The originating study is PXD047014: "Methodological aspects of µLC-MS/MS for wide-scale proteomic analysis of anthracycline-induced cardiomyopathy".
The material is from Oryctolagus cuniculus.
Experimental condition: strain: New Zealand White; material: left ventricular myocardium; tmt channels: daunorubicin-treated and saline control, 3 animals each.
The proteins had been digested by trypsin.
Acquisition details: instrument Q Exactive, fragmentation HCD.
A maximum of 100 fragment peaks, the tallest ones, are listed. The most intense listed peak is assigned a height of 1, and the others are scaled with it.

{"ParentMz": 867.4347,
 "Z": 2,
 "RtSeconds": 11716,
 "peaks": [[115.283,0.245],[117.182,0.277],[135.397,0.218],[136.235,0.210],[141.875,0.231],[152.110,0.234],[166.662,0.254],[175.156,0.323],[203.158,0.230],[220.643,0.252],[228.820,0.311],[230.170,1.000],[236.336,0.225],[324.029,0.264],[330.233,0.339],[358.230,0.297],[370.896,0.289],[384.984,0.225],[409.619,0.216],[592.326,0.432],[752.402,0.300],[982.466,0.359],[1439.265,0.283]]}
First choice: [+229.1629]-QYALQC[+45.9877]VQC[+45.9877]K[+229.1629] 0.90
PTMs: a TMT 6/10/11-plex tag on the N-terminus, methylthio (MMTS) blocking on C6, methylthio (MMTS) blocking on C9 and a TMT 6/10/11-plex tag on K10
Chemical formula: C68[13C]8H126N16[15N]2O19S4
Precursor error: +0.6 ppm
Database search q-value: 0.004
Annotation: {"752.402": "y4+", "358.230": "b1+", "592.326": "b3+", "982.466": "b6+", "330.233": "a1+", "230.170": "whole tag"}